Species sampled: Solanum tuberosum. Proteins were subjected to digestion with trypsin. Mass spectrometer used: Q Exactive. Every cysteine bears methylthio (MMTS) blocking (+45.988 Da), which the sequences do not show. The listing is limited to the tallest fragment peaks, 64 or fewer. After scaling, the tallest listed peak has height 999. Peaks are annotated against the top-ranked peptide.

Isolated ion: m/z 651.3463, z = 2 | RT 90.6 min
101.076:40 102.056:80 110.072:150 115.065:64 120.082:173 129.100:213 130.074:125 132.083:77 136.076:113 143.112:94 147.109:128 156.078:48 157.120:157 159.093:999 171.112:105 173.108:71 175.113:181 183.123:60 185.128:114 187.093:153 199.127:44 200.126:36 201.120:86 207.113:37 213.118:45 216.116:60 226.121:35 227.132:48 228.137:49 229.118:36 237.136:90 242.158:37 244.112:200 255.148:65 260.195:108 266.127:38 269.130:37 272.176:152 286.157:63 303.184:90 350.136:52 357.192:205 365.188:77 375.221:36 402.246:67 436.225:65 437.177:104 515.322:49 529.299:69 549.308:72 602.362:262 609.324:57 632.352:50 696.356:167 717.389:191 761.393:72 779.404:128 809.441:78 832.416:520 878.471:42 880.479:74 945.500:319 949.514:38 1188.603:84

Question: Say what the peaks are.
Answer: 402.25 y3 +VQR | 602.36 y5 +SL | 717.39 y6 +D | 832.42 y7 +D | 945.50 y8 +I | 1188.60 y10 +GW | 171.11 b2 +LG | 357.19 b3 +W | 159.09 imm. W

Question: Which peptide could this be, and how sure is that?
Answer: LGWIDDSLVQR
Estimated confidence: 99%
Could also be: nothing close